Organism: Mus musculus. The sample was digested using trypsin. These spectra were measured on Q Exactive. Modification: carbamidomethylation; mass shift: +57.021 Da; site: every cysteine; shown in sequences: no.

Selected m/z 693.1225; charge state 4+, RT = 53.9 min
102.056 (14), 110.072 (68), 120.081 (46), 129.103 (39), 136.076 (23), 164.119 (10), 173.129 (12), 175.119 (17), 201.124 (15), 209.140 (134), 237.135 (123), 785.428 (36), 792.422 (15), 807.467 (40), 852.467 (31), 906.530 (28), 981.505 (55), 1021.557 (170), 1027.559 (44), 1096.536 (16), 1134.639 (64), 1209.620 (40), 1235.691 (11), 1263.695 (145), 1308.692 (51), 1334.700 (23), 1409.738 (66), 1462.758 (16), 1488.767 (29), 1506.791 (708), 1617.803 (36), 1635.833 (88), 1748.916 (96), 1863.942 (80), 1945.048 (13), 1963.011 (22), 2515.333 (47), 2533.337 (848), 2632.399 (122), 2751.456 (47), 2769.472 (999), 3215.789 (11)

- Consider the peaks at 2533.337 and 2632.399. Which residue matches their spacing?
  Here the gap is 99.062, a match for valine (V) with its residue mass of 99.068.

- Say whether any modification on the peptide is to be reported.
  None to report.

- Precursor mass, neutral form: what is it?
  Subtract 1.00728 from the m/z and multiply the result by 4: 2768.461 Da.

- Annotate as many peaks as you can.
  102.056 is E immonium, 110.072 is H immonium, 120.081 is F immonium, 136.076 is Y immonium, 173.129 is TV-28 internal, 175.119 is y1, 201.124 is TV internal, 209.140 is a2, 237.135 is b2, 807.467 is b7, 852.467 is y7, 906.530 is b8, 981.505 is y8, 1021.557 is b9, 1096.536 is y9, 1134.639 is b10, 1209.620 is y10, 1308.692 is y11, 1409.738 is y12, 1488.767 is y13-18, 1506.791 is y13, 1635.833 is y14, 1748.916 is y15, 1863.942 is y16, 1963.011 is y17, 2515.333 is y22-18, 2533.337 is y22, 2632.399 is y23, 2769.472 is prec

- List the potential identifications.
  HVPRAVFVDLEPTVIDEVRTGTYR
Match confidence: confident